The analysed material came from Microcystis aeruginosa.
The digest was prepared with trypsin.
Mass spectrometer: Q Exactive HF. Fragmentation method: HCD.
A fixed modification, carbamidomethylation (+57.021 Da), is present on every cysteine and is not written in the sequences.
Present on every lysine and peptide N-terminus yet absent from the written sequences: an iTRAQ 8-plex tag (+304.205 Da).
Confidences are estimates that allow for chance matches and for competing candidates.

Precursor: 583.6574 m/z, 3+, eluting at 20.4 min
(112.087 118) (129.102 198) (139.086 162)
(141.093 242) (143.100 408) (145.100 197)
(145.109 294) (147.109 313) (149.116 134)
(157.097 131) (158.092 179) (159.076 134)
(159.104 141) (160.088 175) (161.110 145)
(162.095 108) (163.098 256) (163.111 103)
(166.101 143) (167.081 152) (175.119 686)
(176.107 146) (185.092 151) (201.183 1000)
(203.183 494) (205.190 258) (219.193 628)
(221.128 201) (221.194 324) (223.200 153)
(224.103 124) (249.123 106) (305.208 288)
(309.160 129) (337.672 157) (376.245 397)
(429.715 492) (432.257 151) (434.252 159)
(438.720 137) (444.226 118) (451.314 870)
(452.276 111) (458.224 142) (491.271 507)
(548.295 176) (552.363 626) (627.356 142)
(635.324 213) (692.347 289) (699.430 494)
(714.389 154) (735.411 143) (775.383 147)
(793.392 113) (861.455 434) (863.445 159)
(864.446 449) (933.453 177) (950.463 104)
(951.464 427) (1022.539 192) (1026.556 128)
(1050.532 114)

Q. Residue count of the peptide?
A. 12 residues long.

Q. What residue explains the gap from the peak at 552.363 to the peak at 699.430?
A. Gap: 147.067 | Match: phenylalanine (F) | Residue mass: 147.068

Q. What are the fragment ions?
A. 451.314 y1+ +K, 552.363 y2+ +T, 699.430 y3+ +F, 376.245 b1+ +A, 491.271 b2+ +D, 548.295 b3+ +G, 635.324 b4+ +S, 692.347 b5+ +G, 793.392 b6+ +T, 951.464 b8+ +TG, 1050.532 b9+ +V, 775.383 b6-H2O+, 933.453 b8-H2O+, 1022.539 a9+, 305.208 cleaved tag

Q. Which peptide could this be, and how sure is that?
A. ADGSGTTGVFTK [firm]

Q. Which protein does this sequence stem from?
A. Phosphate-binding protein (pstS, B0JWI0), residues 185 to 196.

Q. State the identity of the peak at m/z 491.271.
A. The ion at m/z 491.271 is b2+, corresponding to the first 2 residues (AD), charge 1+.